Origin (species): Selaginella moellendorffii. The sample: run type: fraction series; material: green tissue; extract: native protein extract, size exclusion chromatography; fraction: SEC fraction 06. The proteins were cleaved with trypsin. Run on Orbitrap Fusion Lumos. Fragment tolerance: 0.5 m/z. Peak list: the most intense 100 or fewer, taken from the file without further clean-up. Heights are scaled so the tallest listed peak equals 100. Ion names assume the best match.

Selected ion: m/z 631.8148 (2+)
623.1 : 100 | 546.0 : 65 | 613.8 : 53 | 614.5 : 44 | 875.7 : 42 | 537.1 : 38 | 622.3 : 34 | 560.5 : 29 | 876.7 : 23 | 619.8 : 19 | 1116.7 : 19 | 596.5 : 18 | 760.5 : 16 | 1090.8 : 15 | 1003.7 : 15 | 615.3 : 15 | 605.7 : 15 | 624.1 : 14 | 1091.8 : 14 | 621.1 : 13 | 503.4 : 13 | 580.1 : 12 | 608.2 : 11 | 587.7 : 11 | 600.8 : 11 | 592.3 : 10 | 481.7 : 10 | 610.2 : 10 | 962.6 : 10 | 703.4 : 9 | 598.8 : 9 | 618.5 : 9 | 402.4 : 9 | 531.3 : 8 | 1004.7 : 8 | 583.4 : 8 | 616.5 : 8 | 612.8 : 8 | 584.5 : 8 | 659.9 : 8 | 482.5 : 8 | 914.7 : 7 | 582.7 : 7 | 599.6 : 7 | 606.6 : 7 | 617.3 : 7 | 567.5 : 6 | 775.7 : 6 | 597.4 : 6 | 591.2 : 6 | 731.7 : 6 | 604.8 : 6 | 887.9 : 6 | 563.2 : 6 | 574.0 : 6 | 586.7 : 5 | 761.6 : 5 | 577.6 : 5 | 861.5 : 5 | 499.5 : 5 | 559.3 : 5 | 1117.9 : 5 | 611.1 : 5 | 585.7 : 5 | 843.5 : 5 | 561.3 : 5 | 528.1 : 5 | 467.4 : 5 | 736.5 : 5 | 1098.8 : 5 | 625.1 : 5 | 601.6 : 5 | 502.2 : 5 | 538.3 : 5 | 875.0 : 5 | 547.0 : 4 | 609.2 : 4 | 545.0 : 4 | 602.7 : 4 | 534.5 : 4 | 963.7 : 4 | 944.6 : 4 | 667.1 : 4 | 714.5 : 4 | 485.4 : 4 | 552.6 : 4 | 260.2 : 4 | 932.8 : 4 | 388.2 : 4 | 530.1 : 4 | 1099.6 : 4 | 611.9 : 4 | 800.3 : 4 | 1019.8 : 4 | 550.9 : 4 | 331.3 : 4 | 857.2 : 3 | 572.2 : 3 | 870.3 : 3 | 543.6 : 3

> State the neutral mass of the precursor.
Taking the proton mass 1.00728 off the m/z and then multiplying by 2 gives 1261.615 Da.

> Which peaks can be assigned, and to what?
y3 +AIK (331.3), y4 +A (402.4), y6 +GT (560.5), y9 +DEA (875.7), y11 +SQ (1090.8), y11^2+ (546.0), y12^2+ +T (596.5), b7 (703.4), b9 +GT (861.5), b12 +AAI (1116.7), y11-H2O^2+ (537.1), b9-H2O (843.5), b10-H2O (914.7), b12-H2O (1098.8), b5 or y5 (503.4), b6-H2O or y7-NH3 (614.5), b8 or y8 (760.5), y10 or b11 (1003.7), precursor-H2O^2+ (623.1), y6 13C (561.3), y9 13C (876.7), b12 13C (1117.9)

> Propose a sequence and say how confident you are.
ATSQDEAGTAAIK
Probability correct: 99%
Competing matches: n/a